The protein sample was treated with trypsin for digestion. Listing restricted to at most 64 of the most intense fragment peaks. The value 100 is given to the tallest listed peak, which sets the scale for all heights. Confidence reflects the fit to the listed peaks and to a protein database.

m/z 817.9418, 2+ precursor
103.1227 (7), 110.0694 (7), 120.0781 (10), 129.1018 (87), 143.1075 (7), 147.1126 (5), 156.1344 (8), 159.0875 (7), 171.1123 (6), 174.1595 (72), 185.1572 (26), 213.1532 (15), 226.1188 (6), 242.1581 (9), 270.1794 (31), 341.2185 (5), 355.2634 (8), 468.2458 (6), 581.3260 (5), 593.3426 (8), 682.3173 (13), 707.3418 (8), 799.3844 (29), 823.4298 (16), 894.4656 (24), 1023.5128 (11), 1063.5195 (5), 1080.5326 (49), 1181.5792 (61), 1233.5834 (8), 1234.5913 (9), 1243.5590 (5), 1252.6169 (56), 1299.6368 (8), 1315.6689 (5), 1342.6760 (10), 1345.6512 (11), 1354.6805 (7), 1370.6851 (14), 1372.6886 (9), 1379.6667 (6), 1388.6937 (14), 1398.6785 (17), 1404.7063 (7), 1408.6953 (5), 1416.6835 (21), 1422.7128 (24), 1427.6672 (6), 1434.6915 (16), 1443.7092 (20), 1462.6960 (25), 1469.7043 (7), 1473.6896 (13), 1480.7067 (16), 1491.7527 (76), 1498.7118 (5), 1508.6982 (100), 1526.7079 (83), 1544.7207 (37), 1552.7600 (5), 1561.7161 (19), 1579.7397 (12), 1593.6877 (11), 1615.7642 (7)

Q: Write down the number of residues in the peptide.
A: Residue count: 16.

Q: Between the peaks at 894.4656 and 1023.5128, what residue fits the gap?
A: The gap is 129.0472, which matches glutamate (E), residue mass 129.0426.

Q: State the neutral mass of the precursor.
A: 1633.869 Da, which is the difference m/z − 1.00728 multiplied by 2.

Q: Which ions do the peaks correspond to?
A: 593.3426: y_5; 823.4298: y_7; 894.4656: y_8; 1023.5128: y_9; 1080.5326: y_10; 1181.5792: y_11; 1252.6169: y_12; 1422.7128: y_14; 270.1794: b_3; 1063.5195: y_10-NH3; 1234.5913: y_12-H2O; 1404.7063: y_14-H2O; 341.2185: int. VGLA

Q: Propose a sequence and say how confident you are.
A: LVGLATGEATEALYAR (0.99)

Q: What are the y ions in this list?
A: y5, y7, y8, y9, y10, y11, y12 and y14.

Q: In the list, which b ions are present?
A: b3.

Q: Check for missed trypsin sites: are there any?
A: No.